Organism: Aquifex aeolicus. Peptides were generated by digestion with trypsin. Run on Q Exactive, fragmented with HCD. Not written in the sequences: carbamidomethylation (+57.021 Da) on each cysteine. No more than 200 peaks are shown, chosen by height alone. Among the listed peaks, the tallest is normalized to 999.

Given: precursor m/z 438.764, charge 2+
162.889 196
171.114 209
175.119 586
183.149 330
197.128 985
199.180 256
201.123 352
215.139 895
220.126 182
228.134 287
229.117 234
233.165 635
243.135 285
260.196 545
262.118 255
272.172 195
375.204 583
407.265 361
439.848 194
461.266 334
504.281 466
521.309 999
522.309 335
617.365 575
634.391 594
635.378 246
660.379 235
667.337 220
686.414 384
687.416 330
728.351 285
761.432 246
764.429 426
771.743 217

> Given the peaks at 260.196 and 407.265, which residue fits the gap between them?
Observed difference: 147.069. Matching residue: phenylalanine (F). Residue mass: 147.068.

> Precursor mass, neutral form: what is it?
Result 875.513 Da; calc: (m/z − 1.00728) × 2.

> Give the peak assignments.
215.14: a2, 243.14: b2, 260.20: y2, 375.20: internal INF, 407.27: y3, 504.28: y4-17, 521.31: y4, 522.31: y4 isotope, 617.37: y5-17, 634.39: y5

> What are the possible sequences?
ELINFLK
Conf.: confident, 98%

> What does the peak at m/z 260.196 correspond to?
The m/z 260.196 peak is y2, meaning the last 2 residues (LK), charge 1+.